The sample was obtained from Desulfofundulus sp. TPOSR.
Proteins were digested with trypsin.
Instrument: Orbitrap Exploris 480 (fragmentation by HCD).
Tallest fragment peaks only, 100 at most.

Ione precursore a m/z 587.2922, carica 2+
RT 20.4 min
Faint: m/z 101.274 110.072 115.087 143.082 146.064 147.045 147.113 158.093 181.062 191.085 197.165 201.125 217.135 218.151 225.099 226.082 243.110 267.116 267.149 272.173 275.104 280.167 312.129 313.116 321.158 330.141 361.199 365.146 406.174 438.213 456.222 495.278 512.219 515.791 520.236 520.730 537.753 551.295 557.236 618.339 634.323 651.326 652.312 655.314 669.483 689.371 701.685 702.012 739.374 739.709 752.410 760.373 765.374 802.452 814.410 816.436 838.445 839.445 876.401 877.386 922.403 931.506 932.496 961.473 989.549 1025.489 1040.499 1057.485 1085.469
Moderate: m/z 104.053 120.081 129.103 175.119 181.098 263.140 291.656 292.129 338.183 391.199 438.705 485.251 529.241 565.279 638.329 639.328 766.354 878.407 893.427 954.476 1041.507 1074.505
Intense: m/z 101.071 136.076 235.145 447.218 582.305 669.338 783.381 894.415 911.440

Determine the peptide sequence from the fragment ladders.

The precursor sits at m/z 587.2922 with charge 2+, so the neutral mass is 1172.570 Da.

y series | from C-terminus | start H2O + H+ (19.018):
y1 175.119: +156.101 = R
y2 338.183: +163.064 = Y
y3 485.251: +147.068 = F
y4 582.305: +97.054 = P
y5 669.338: +87.033 = S
y6 783.381: +114.043 = N
y7 911.440: +128.059 = Q
y8 1074.505: +163.065 = Y
Delta (MH+ - last y): 99.07 = V

The b ions, taken from the N-terminus, build up from a proton (1.007):
b2 263.140: +262.133 = possibly V + Y
b3 391.199: +128.059 = Q

The matching sequence is VYQNSPFYR, which has a calculated mass of 1172.561 Da.

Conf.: near certain, 99%
Peak annotations: {"y1 +R": 175.119, "y2 +Y": 338.183, "y3 +F": 485.251, "y4 +P": 582.305, "y4++": 291.656, "y5 +S": 669.338, "y6 +N": 783.381, "y7 +Q": 911.440, "y7++": 456.222, "y8 +Y": 1074.505, "y8++": 537.753, "b2 +VY": 263.140, "b3 +Q": 391.199, "y1-NH3": 158.093, "y2-NH3": 321.158, "y4-NH3": 565.279, "y5-H2O": 651.326, "y5-NH3": 652.312, "y6-H2O": 765.374, "y6-NH3": 766.354, "y7-H2O": 893.427, "y7-NH3": 894.415, "y7-H2O++": 447.218, "y8-NH3": 1057.485, "y8-NH3++": 529.241, "a2": 235.145, "internal QN": 243.110, "internal YQ": 292.129, "internal QNS-H2O": 312.129, "internal QNS": 330.141, "internal YQN": 406.174, "Imm-Q": 101.071, "Imm-F": 120.081, "Imm-Y": 136.076}